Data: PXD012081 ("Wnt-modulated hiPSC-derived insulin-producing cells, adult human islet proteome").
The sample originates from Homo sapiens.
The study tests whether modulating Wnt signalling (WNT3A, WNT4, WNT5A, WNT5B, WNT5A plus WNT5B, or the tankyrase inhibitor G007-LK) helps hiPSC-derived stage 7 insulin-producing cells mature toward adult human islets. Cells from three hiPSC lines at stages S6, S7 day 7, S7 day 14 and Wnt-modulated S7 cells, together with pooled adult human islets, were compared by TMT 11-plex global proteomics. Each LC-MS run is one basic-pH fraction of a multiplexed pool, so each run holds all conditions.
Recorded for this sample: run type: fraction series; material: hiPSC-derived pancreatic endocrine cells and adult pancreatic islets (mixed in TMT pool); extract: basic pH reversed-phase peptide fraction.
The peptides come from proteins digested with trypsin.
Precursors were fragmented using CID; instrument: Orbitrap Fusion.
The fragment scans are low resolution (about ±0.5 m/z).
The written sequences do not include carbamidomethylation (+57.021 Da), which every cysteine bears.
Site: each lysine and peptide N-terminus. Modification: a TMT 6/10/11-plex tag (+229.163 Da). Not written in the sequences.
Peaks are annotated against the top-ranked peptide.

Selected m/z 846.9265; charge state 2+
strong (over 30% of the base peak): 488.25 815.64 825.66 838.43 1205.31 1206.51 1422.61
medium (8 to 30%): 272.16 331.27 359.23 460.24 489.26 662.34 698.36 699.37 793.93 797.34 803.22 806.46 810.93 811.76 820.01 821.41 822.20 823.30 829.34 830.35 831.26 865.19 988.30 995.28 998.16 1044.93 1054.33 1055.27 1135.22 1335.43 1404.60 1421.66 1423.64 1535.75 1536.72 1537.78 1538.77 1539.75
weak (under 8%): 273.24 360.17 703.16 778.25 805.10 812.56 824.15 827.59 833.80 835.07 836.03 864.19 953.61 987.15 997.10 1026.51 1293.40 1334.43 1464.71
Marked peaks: 272.16 [y2 +PR]; 359.23 [b1 +E]; 698.36 [b4 +EPL]; 829.34 [b5 +M]; 1421.66 [b11]; 331.27 [a1]; 460.24 [a2]; 488.25 [y4 or b2]; 830.35 [b5 M+1]
Top candidate: EEPLMSAFASEPR, confident, 99%
Modifications: only the fixed ones | Share of listed intensity explained: 17% | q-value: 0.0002 | Order not fixed by the main ion series: E2-L4, S6-E11, P12-R13